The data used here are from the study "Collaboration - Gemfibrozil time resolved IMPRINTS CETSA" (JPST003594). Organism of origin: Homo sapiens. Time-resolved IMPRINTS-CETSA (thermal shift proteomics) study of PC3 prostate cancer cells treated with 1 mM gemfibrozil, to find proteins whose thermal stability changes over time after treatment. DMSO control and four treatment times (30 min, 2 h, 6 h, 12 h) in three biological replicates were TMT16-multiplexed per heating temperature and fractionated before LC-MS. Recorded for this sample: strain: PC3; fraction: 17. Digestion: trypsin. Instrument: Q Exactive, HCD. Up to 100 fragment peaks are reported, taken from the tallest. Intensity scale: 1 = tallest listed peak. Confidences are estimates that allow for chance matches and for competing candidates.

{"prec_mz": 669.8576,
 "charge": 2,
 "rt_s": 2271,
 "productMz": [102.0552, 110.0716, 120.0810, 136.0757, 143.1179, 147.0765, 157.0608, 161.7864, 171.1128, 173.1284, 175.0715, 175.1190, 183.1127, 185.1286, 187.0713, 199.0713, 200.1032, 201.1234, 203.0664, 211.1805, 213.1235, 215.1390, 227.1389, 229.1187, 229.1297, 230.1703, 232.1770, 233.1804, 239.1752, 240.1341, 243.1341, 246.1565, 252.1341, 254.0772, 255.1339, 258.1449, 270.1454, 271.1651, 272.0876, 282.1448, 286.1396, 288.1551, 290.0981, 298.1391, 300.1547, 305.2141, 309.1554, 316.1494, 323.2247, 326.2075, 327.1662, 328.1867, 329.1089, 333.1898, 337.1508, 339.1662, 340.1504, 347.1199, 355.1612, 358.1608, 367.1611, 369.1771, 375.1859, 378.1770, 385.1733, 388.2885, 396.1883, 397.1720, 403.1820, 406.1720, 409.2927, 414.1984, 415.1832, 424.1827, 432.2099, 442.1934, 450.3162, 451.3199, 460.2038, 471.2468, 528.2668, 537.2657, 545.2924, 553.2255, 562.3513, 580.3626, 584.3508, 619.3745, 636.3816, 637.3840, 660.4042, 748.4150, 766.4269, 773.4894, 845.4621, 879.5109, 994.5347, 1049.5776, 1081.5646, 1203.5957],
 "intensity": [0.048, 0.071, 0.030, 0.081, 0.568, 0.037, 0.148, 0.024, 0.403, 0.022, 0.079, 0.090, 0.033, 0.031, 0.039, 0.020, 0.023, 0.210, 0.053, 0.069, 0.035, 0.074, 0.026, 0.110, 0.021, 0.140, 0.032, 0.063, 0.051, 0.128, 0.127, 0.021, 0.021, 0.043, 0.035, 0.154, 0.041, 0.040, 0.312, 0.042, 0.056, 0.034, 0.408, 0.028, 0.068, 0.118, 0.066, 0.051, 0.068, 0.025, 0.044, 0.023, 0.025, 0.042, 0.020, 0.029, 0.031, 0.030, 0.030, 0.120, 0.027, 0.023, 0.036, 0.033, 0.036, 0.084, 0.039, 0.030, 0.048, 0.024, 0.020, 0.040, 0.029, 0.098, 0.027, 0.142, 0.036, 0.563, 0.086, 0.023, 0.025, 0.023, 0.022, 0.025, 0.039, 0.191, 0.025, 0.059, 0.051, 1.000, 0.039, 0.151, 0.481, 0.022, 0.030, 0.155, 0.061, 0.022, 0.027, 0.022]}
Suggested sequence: GLSSDLEGEK[TMTpro]
Estimated confidence: high
Other possibilities: nothing close
Mods: a TMTpro tag on K10 | Precursor mass error: +0.5 ppm | Explained intensity: 75% | Cleavages seen: 8 of 9 | Observed mass: 1337.701 Da | Order not fixed by the main ion series: G1-L2
Fragment annotation: 102.0552 imm(E) | 143.1179 a(2) | 147.0765 internal-SS-28 | 157.0608 internal-SS-18 | 171.1128 b(2) | 173.1284 internal-LS-28 | 175.0715 internal-SS | 183.1127 internal-LS-18 | 187.0713 internal-EG | 201.1234 internal-LS | 203.0664 internal-SD | 215.1390 internal-LE-28 | 229.1187 internal-DL | 240.1341 b(3)-18 | 243.1341 internal-LE | 258.1449 b(3) | 270.1454 internal-LSS-18 | 272.0876 internal-SSD-18 | 282.1448 internal-LEG-18 | 288.1551 internal-LSS | 290.0981 internal-SSD | 298.1391 internal-SDL-18 | 300.1547 internal-LEG | 305.2141 tag ion | 316.1494 internal-SDL | 327.1662 b(4)-18 | 340.1504 internal-DLE-18 | 358.1608 internal-DLE | 403.1820 internal-LSSD | 415.1832 internal-DLEG | 432.2099 a(5) | 442.1934 b(5)-18 | 451.3199 y(1) | 460.2038 b(5) | 562.3513 y(2)-18 | 580.3626 y(2) | 619.3745 y(3)-18 | 637.3840 y(3) | 748.4150 y(4)-18 | 766.4269 y(4) | 879.5109 y(5) | 994.5347 y(6) | 1081.5646 y(7)